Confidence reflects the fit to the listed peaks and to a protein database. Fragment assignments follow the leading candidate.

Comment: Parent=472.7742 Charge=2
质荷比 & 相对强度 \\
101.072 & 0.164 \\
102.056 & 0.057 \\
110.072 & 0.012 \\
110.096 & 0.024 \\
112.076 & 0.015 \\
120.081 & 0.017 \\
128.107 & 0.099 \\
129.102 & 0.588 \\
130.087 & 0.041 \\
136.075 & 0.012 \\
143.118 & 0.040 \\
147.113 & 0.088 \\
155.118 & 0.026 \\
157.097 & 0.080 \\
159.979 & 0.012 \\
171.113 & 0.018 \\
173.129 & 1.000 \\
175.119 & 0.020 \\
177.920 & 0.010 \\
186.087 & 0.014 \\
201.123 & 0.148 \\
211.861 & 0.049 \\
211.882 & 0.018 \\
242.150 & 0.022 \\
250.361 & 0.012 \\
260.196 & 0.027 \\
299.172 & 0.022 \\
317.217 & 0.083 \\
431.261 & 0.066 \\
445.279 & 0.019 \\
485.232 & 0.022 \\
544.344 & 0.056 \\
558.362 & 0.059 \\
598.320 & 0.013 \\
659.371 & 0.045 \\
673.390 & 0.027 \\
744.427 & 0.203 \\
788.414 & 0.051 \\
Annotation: 147.113 [y1 +K] | 260.196 [y2 +L] | 317.217 [y3 +G] | 445.279 [y4 +Q] | 558.362 [y5 +L] | 673.390 [y6 +D] | 744.427 [y7 +A] | 201.123 [b2 +TV] | 129.102 [y1-H2O] | 130.087 [y1-NH3] | 173.129 [a2] | 143.118 [int. VA-CO] | 171.113 [int. VA] | 186.087 [int. QG] | 242.150 [int. LQ] | 299.172 [int. LQG] | 101.072 [imm. Q]
ID: TVADLQGLK
Confidence: 0.99
Chemical formula: C41H73N11O14; Theoretical neutral mass: 943.5338 Da; Mass error: +0.0 ppm; Explained intensity: 78%; Bond coverage: 7 of 8; Protein's organism: Cupriavidus necator; Neutral mass: 943.534 Da

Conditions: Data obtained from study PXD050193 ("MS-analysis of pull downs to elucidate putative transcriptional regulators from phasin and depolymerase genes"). Organism(s): Cupriavidus necator H16. Conditions of this sample: strain: Re2058/pCB113 (derived from H16); material: promoter pull-down eluate from crude protein extract; medium: mineral salts medium with canola oil and urea; treatment: promoter DNA pull-down. Protein digestion was performed with trypsin. MS instrument: Q Exactive HF. The peak lists were processed by MaxQuant, which moves fragments of known charge to their 1+ m/z.